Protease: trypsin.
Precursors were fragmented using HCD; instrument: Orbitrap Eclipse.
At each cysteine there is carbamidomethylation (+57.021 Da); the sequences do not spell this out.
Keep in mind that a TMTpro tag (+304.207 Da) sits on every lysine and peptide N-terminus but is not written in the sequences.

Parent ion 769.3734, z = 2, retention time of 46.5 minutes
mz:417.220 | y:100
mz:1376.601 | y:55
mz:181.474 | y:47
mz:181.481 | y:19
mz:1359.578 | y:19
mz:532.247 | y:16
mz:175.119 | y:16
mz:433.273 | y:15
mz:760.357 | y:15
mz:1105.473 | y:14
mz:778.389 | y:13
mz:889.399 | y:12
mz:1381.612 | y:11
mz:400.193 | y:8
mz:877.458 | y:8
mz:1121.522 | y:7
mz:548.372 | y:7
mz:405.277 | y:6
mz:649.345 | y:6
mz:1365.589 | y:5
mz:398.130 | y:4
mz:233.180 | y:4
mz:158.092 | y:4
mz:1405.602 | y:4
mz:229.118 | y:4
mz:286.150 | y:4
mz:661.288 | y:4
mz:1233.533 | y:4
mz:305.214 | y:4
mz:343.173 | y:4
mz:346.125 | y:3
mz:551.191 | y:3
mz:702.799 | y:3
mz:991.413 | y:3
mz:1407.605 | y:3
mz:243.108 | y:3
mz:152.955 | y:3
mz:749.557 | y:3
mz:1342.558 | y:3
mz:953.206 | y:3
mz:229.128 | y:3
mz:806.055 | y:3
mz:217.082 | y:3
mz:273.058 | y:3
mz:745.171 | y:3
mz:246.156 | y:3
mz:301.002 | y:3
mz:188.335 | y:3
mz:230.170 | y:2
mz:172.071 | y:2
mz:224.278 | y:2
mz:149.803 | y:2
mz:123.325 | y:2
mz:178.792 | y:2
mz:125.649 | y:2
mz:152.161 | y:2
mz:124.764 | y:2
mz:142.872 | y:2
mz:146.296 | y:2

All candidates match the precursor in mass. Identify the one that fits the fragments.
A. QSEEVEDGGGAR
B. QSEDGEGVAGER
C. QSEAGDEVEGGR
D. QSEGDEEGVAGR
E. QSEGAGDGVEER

A fits best. b and y ions matched: 13 for A, 5 for B, 5 for C, 5 for D and 5 for E.

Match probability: 99%
Ion assignments: {"158.092": "y1-17", "172.071": "int(GGG)", "175.119": "y1", "217.082": "int(SE)", "229.118": "int(EV)", "229.128": "y2-17", "243.108": "int(GGGA)", "246.156": "y2", "286.150": "y3-17", "305.214": "intact tag", "343.173": "y4-17", "346.125": "int(SEE)", "400.193": "y5-17", "405.277": "a1", "417.220": "y5", "433.273": "b1", "532.247": "y6", "649.345": "b3", "661.288": "y7", "760.357": "y8", "778.389": "b4", "877.458": "b5", "889.399": "y9", "1105.473": "y11", "1121.522": "b7"}